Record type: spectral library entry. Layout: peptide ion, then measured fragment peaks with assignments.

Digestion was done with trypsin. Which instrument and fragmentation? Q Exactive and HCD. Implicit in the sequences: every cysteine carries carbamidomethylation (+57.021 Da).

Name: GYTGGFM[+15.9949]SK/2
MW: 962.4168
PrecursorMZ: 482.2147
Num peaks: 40
101.071 44
102.055 41
104.053 64 immonium M
110.071 229
120.080 210 immonium F
129.102 308 y1-18
130.086 186 y1-17
131.080 60 int(TG-28)
133.060 101
136.075 999 immonium Y
147.112 212 y1
159.076 73 int(TG)
175.118 130
187.107 52
187.143 73
193.096 928 a2
198.086 48 int(TGG-18)
203.120 41
215.137 52
216.096 48 int(TGG)
221.090 192 b2
234.143 127 y2
235.117 47
244.092 44
262.117 50 int(GGF)
317.182 63 y3-64
363.166 62 y3-18
381.180 62 y3
417.191 44
425.186 66
521.270 86 y5-64
528.243 51 y4
578.289 203 y6-64
585.265 79 y5
642.287 245 y6
655.385 67
679.336 177 y7-64
689.318 48
743.334 122 y7
753.313 48 b8-64
Match confidence: 99%

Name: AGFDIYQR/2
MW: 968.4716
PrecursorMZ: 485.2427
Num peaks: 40
101.071 100 a2
103.054 44
110.071 60
115.086 36
120.080 999 immonium F
120.089 34
129.066 88 b2
129.102 106
130.086 44
136.075 323 immonium Y
143.117 181
147.113 107
171.112 110
172.070 69
175.118 209 y1
177.101 127 int(GF-28)
197.128 49
201.122 46
205.096 50 int(GF)
226.154 46
235.107 97 int(FD-28)
240.133 39
242.149 61
244.165 217
246.180 34
249.159 78
263.101 83 int(FD)
286.149 60 y2-17
292.128 43 int(YQ)
303.176 75 y2
320.123 58 int(GFD)
391.159 62 b4
466.239 276 y3
579.322 262 y4
687.407 94
694.349 290 y5
800.484 36
841.399 44
842.418 34
898.428 51
Match confidence: 99%

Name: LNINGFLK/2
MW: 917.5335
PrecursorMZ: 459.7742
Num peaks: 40
110.071 364
120.081 999 immonium F
129.102 805 y1-18
130.086 350 y1-17
136.075 363
141.102 127
147.112 619 y1
155.117 112
157.133 181
159.092 115
167.055 159
173.129 199
175.119 180
183.113 692
199.180 100
200.138 299 a2
201.123 109
211.108 378 b2-17
217.135 99
225.043 175
228.134 706 b2
239.094 196
249.159 128
260.196 354 y2
285.156 125 int(ING)
296.197 109
299.060 132
319.140 402 int(NGF)
387.203 129
407.263 120 y3
432.225 152 int(INGF)
464.286 293 y4
484.215 99
541.307 258
561.299 105 y5-17
578.328 450 y5
642.425 121
691.414 432 y6
788.435 158 y7-17
805.453 346 y7
Match confidence: 99%

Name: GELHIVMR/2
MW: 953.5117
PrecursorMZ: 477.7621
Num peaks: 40
102.055 65 immonium E
110.071 999 immonium H
112.087 45 immonium R-17
115.086 65
120.080 116
124.039 47
129.101 74
130.086 44
132.102 64
136.075 128
141.065 121
147.112 76
156.076 76
158.092 69 y1-17
159.076 169 a2
166.061 44
175.118 428 y1
178.133 43
187.070 166 b2
197.126 48
203.119 46
223.154 244 int(LH-28)
234.122 77
244.165 48
251.149 365 int(LH)
252.107 49
289.131 152 y2-17
306.158 143 y2
328.188 628 y5(2+)
350.218 48 int(HIV)
382.193 49
384.729 101 y6(2+)
404.206 45
405.225 447 y3
409.217 108 a4
437.214 149 b4
468.250 56
518.308 729 y4
655.367 451 y5
768.444 96 y6
Match confidence: 99%